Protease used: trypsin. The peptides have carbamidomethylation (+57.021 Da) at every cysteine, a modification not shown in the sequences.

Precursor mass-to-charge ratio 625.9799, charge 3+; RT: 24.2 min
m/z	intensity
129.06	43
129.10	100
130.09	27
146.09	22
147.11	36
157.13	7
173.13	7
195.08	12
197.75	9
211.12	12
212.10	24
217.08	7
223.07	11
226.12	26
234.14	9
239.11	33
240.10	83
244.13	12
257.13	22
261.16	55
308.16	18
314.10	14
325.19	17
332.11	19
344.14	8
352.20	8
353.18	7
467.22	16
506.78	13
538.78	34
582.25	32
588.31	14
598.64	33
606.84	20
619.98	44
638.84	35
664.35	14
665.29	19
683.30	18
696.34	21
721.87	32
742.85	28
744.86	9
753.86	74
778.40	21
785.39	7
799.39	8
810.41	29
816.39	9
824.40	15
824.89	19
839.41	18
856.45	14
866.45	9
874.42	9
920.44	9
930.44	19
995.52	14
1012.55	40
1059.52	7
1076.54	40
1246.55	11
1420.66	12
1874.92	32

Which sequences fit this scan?
QQIDDTVGVM(+15.99)RENINK (prob. 99%)

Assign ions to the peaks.
129.10: y1-H2O; 130.09: y1-NH3; 147.11: y1; 217.08: DT internal; 239.11: b2-H2O; 240.10: b2-NH3; 244.13: y2-NH3; 257.13: b2; 261.16: y2; 314.10: DDT-H2O internal; 332.11: DDT internal; 344.14: IDD internal; 352.20: b3-H2O; 353.18: b3-NH3; 467.22: b4-H2O; 506.78: y9-CH4SO^2; 538.78: y9^2; 582.25: b5-H2O; 588.31: y10^2; 606.84: y11-CH4SO^2; 619.98: precursor-H2O^3; 638.84: y11^2; 664.35: y12-CH4SO^2; 683.30: b6-H2O; 696.34: y12^2; 721.87: y13-CH4SO^2; 742.85: b13-H2O^2; 744.86: y13-H2O^2; 753.86: y13^2; 778.40: y14-CH4SO^2; 799.39: b14-H2O^2; 810.41: y14^2; 874.42: y15^2; 1012.55: y9-CH4SO; 1059.52: y9-NH3; 1076.54: y9

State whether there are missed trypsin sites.
1 altogether: after R11.

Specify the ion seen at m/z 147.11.
m/z 147.11, ion y1, the last residue (K), charge 1+.

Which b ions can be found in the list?
b2.

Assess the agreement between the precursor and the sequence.
The computed m/z is 625.9792; the error is therefore +1.2 ppm.